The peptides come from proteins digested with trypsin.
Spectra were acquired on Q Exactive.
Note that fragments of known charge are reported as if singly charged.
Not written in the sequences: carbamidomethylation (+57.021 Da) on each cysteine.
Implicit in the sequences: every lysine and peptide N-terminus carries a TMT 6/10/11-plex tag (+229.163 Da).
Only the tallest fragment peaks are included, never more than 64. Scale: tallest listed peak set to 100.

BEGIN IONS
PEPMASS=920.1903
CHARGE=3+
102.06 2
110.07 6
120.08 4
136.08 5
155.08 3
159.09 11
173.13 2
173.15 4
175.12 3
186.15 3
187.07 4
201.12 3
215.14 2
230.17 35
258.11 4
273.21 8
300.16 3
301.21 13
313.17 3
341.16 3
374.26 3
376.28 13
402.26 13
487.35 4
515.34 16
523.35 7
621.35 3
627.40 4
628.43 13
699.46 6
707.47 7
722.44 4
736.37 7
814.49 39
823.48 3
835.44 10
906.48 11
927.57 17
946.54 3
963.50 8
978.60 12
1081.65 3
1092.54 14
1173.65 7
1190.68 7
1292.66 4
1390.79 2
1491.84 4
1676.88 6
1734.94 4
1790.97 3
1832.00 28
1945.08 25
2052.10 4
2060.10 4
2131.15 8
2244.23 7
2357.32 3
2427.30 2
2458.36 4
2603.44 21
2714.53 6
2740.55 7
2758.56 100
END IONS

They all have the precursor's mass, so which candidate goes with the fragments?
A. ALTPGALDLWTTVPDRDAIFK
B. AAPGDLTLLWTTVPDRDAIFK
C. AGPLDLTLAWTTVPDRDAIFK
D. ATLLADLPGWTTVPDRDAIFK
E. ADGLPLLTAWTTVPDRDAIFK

Best fit: D
Matches (b and y ions) = 14 for A, 12 for B, 11 for C, 24 for D and 11 for E.

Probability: 0.99
Ions assigned: imm(F) = 120.08, int(PG) = 155.08, imm(W) = 159.09, int(TV-CO) = 173.13, int(AD) = 187.07, int(TV) = 201.12, int(TL) = 215.14, whole tag = 230.17, a1+ = 273.21, int(LAD) = 300.16, b1+ = 301.21, int(PGW) = 341.16, a2+ = 374.26, y1+ = 376.28, b2+ = 402.26, a3+ = 487.35, b3+ = 515.34, y2+ = 523.35, b4+ = 628.43, b5+ = 699.46, y4+ = 707.47, b6+ = 814.49, b7+ = 927.57, y6+ = 978.60, b9+ = 1081.65, y8-NH3+ = 1173.65, y8+ = 1190.68, y10+ = 1390.79, y11+ = 1491.84, y13+ = 1734.94, y14+ = 1832.00, y15+ = 1945.08, b17+ = 2052.10, y16+ = 2060.10, y17+ = 2131.15, y18+ = 2244.23, y19+ = 2357.32, y20+ = 2458.36, parent+ = 2758.56